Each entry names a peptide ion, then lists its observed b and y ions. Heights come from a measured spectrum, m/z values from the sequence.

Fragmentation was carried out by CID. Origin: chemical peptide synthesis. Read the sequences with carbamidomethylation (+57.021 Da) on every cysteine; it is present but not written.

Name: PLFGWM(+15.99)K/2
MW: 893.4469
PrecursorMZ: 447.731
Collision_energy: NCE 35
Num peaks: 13
147.113 1 y1+
211.144 27 b2+
269.128 1 y4++
294.148 2 y2+
342.662 1 y5++
358.213 6 b3+
399.204 1 y6++
480.228 2 y3+
537.249 18 y4+
601.313 1 b5+
684.317 100 y5+
748.349 3 b6+
797.401 13 y6+

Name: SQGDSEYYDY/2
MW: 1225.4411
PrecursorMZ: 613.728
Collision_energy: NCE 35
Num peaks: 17
182.081 8 y1+
216.098 2 b2+
273.119 2 b3+
297.108 18 y2+
388.146 13 b4+
460.171 22 y3+
475.178 5 b5+
604.221 100 b6+
623.235 20 y4+
752.277 4 y5+
767.284 19 b7+
839.309 3 y6+
930.348 29 b8+
954.336 1 y7+
1011.358 1 y8+
1045.375 42 b9+
1139.416 1 y9+

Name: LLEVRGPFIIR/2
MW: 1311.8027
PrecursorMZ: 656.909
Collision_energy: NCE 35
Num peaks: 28
227.175 5 b2+
288.203 4 y2+
306.197 1 b5++
323.208 1 y5++
351.719 1 y6++
356.218 5 b3+
383.235 1 b7++
401.287 3 y3+
429.769 2 y7++
455.286 2 b4+
456.769 3 b8++
479.303 100 y8++
513.311 2 b9++
543.825 6 y9++
548.355 1 y4+
600.367 5 y10++
611.388 20 b5+
645.408 9 y5+
668.409 2 b6+
702.430 43 y6+
765.462 1 b7+
858.531 1 y7+
912.530 10 b8+
957.599 1 y8+
1025.614 23 b9+
1086.642 1 y9+
1138.698 32 b10+
1199.726 1 y10+

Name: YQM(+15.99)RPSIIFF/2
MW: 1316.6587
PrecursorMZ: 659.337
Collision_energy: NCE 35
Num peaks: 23
292.129 5 b2+
313.155 39 y2+
346.663 1 b5++
390.179 1 b6++
426.239 5 y3+
439.165 4 b3+
440.258 1 y7++
446.721 4 b7++
503.263 27 b8++
513.776 1 y8++
539.323 1 y4+
576.797 100 b9++
595.266 9 b4+
626.355 1 y5+
692.318 1 b5+
723.408 6 y6+
779.350 2 b6+
879.509 4 y7+
892.435 25 b7+
1005.519 74 b8+
1026.544 7 y8+
1152.587 4 b9+
1154.603 1 y9+

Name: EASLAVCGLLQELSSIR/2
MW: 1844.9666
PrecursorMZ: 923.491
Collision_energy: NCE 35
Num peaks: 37
288.119 4 b3+
288.203 4 y2+
375.235 25 y3+
401.203 1 b4+
462.267 60 y4+
472.240 5 b5+
473.272 1 y8++
529.814 1 y9++
558.325 1 y10++
571.309 9 b6+
575.351 22 y5+
638.340 2 y11++
687.874 3 y12++
704.394 39 y6+
723.393 2 y13++
731.339 6 b7+
779.935 7 y14++
788.361 5 b8+
823.451 6 y15++
832.452 59 y7+
858.969 1 y16++
901.445 15 b9+
945.536 47 y8+
1014.529 20 b10+
1058.620 11 y9+
1115.642 60 y10+
1142.587 15 b11+
1271.630 14 b12+
1275.673 100 y11+
1374.741 40 y12+
1384.714 39 b13+
1445.778 18 y13+
1471.746 20 b14+
1558.778 4 b15+
1558.862 4 y14+
1645.894 1 y15+
1671.862 12 b16+

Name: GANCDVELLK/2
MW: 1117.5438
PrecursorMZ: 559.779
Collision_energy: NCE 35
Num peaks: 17
243.109 8 b3+
260.197 26 y2+
301.200 4 y5++
373.281 29 y3+
403.139 9 b4+
495.750 100 y8++
502.324 30 y4+
518.166 18 b5+
531.268 62 y9++
601.392 11 y5+
617.235 17 b6+
716.419 24 y6+
746.277 19 b7+
859.361 20 b8+
876.450 19 y7+
972.445 22 b9+
990.492 13 y8+